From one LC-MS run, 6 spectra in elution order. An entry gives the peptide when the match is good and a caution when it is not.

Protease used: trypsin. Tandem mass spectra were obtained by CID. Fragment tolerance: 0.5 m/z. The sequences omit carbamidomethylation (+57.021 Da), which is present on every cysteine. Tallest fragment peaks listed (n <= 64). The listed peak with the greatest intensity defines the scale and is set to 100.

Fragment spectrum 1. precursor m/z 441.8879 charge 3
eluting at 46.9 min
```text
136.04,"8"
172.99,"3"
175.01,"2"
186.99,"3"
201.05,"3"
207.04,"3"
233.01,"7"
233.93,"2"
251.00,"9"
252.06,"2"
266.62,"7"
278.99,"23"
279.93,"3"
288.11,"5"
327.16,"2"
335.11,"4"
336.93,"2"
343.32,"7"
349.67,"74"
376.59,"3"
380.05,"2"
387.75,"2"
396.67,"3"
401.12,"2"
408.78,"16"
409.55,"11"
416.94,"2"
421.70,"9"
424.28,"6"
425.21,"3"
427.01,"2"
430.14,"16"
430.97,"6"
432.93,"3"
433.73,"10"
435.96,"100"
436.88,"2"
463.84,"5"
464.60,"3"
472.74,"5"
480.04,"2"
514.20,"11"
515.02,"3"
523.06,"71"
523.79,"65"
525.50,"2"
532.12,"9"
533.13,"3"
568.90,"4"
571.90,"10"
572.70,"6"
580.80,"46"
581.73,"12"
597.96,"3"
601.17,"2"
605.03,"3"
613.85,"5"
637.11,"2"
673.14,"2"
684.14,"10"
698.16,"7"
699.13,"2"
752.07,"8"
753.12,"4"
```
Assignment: YDTQFHPLFR, very strong
Peak annotations: 136.04 = imm(Y); 251.00 = a2; 278.99 = b2; 349.67 = y8^3+; 396.67 = b6^2+; 408.78 = y6^2+; 435.96 = p-H2O^3+; 472.74 = y7^2+; 514.20 = y4-H2O or y8-H2O^2+; 523.06 = y8^2+; 532.12 = y4; 533.13 = y4 isotope; 571.90 = y9-H2O^2+; 580.80 = y9^2+

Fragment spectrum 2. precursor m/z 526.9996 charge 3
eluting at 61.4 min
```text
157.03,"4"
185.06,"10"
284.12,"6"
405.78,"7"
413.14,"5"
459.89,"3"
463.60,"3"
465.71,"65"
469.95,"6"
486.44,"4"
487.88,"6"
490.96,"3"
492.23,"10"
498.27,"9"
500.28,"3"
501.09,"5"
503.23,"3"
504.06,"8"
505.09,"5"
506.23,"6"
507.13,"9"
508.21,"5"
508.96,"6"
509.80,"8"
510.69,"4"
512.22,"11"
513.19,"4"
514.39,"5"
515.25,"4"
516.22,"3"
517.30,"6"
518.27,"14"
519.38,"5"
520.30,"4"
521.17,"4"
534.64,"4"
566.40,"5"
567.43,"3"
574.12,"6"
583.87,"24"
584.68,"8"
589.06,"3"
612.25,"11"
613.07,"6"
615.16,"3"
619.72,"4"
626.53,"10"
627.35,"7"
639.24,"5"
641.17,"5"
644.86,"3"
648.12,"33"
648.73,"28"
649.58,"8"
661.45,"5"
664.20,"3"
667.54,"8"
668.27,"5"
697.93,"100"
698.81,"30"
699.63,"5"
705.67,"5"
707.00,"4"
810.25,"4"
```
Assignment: ALVEVEKPGLLLLGK, moderate
Peak annotations: 157.03 = a2; 185.06 = b2; 284.12 = b3; 465.71 = y13^3+; 509.80 = b10-H2O^2+; 512.22 = b5; 513.19 = b5 isotope; 583.87 = y11^2+; 641.17 = b6; 648.12 = y12^2+; 697.93 = y13^2+

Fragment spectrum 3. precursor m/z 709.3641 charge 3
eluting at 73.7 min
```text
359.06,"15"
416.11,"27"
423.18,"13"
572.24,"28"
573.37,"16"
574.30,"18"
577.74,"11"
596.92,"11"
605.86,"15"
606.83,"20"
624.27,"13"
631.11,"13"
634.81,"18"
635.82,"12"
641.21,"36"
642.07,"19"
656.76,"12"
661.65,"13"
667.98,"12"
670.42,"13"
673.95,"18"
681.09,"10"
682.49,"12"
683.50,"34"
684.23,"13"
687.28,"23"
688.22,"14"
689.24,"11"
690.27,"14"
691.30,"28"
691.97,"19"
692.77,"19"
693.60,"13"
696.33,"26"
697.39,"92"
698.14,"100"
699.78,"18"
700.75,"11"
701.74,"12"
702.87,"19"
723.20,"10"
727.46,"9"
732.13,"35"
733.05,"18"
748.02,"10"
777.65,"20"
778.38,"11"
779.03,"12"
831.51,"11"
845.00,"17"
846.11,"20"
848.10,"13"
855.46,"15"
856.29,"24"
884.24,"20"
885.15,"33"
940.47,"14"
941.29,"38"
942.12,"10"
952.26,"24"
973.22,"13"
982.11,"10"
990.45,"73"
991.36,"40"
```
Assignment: AVSYM(+15.99)IAQCLGAICGVGLVK, strong
Peak annotations: 359.06 = y3; 416.11 = y4; 572.24 = y6; 605.86 = b11^2+; 641.21 = b12^2+; 681.09 = b6; 698.14 = b13^2+; 723.20 = y14^2+; 732.13 = y7; 733.05 = y7 isotope; 884.24 = b17^2+; 941.29 = b18^2+; 990.45 = b19^2+

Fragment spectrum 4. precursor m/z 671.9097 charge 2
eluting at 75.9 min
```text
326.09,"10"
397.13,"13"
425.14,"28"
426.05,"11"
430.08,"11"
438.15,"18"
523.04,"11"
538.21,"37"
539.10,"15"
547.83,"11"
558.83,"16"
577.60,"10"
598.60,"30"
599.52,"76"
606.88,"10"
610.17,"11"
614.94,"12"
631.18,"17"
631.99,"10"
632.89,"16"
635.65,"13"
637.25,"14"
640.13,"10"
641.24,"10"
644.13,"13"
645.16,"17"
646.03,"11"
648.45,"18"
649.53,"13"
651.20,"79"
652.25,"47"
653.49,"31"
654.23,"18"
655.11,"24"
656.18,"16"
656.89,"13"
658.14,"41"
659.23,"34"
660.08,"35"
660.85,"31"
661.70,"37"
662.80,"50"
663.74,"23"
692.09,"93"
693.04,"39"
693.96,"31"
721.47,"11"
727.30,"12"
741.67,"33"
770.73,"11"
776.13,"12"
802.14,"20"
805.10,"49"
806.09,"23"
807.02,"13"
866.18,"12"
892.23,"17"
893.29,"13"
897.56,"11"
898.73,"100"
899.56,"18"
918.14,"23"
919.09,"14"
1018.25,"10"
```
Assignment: LIVVLIPSFGER, very weak; or LIVVILPSFGER, very weak
The I/L forms fit the peaks equally well.
Peak annotations under the best match: 326.09 = b3; 397.13 = a4; 425.14 = b4; 426.05 = b4 isotope; 538.21 = b5; 539.10 = b5 isotope; 558.83 = y10^2+; 651.20 = b6; 662.80 = p-H2O^2+; 692.09 = y6; 693.04 = y6 isotope; 805.10 = y7; 806.09 = y7 isotope; 918.14 = y8; 919.09 = y8 isotope

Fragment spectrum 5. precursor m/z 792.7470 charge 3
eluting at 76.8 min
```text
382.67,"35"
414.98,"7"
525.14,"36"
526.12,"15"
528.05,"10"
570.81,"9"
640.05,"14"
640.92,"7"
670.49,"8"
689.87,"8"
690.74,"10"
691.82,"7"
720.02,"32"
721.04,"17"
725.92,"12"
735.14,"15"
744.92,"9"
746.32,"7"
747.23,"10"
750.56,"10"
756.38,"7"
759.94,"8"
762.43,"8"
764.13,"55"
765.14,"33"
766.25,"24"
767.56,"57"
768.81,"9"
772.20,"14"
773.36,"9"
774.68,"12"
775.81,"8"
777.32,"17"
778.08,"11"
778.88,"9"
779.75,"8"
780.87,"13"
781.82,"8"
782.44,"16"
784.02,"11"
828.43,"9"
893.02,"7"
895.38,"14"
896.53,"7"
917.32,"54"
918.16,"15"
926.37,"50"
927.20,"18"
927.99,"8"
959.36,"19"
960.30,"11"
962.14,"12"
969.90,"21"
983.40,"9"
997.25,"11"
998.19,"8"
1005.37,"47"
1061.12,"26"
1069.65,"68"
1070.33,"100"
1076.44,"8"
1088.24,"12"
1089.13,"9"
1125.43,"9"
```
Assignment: LSPQVPVYIVNEGSEPPFFTR, strong
Peak annotations: 382.67 = y6^2+; 525.14 = b5; 526.12 = b5 isotope; 670.49 = b12^2+; 746.32 = y6-H2O; 747.23 = y6-NH3 or y13^2+; 764.13 = y6; 765.14 = y6 isotope; 828.43 = y14^2+; 926.37 = y16^2+; 997.25 = b9; 998.19 = b9 isotope; 1088.24 = y19^2+

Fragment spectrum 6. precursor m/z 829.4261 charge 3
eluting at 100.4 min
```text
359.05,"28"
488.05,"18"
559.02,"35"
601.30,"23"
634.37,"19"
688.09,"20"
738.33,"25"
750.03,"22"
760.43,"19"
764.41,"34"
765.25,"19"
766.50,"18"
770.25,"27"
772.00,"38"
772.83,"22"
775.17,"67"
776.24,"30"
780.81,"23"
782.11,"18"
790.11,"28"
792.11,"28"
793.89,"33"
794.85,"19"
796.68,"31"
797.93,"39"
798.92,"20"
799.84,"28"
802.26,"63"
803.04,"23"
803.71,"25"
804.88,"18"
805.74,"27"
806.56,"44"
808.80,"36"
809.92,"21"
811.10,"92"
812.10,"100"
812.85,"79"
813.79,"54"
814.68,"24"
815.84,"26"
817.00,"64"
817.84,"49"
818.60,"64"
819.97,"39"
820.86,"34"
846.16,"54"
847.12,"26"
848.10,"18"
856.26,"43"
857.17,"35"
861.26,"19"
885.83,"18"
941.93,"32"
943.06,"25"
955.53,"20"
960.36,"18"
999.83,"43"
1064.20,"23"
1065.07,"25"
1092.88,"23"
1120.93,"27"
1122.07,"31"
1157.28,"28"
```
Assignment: ANVAVDEMIQTLNQLASEAEIAR, strong
Peak annotations: 359.05 = y3; 488.05 = y4; 559.02 = y5; 601.30 = y11^2+; 634.37 = b12-H2O^2+; 688.09 = y6; 764.41 = b14^2+; 772.00 = y14^2+; 775.17 = y7; 776.24 = y7 isotope; 846.16 = y8; 847.12 = y8 isotope; 856.26 = b16^2+; 999.83 = b19^2+; 1064.20 = b20^2+; 1120.93 = b21^2+